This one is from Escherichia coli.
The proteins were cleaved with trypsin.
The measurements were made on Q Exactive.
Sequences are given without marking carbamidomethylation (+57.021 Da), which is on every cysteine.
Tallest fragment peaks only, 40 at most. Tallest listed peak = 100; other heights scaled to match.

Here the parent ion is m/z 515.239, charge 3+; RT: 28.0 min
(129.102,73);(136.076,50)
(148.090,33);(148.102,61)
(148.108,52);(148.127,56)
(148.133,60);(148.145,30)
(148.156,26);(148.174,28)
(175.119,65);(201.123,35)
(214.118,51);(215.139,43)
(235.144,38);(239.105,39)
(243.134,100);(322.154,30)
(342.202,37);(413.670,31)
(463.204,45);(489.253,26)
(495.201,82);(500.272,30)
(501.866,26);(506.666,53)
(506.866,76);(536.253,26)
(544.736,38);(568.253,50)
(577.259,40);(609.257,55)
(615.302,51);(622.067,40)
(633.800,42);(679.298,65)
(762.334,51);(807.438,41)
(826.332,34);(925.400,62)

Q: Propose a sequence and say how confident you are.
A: GGVLEVYM[Oxidation]GHYM[Oxidation]R - 99%

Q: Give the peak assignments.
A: 136.08 Imm-Y | 175.12 y1 | 214.12 b3 | 322.15 y2 | 342.20 int(VLE) | 413.67 y6^2 | 463.20 y7-64^2 | 495.20 y7^2 | 544.74 y8^2 | 577.26 y9-64^2 | 609.26 y9^2 | 615.30 y5-64 | 679.30 y5 | 762.33 y6-64 | 826.33 y6 | 925.40 y7-64

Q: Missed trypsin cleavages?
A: None were missed.

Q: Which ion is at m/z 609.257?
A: Peak m/z 609.257 -> y9^2: the last 9 residues (EVYMGHYMR), charge 2+.

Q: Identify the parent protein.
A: Glucose-1-phosphatase (agp, P19926), residues 75 to 87.

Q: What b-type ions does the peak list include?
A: b3.